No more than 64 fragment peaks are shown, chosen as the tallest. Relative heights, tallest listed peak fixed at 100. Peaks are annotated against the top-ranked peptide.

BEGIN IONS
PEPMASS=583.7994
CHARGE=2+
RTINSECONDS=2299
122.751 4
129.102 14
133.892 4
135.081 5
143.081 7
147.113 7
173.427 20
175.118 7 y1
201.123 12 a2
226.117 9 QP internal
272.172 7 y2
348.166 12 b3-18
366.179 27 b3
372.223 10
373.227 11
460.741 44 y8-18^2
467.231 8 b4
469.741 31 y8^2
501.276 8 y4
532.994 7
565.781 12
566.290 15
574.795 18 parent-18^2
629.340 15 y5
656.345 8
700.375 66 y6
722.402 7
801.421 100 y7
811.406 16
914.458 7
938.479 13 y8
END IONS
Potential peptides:
1. EVHTAQTQPR [firm, 99%]
Explained intensity: 71%
Bonds covered: 7 of 9
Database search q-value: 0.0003
Peptide ends: one end was not made by the enzyme

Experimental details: The sample originates from Homo sapiens. Sample conditions: strain: HEK293T; material: cells; genotype: 3x-FLAG-viperin overexpression; treatment: anti-FLAG pull-down; extract: anti-FLAG immunoprecipitation. For digestion, trypsin was used. Fragment spectra were generated by HCD and measured on Orbitrap Fusion.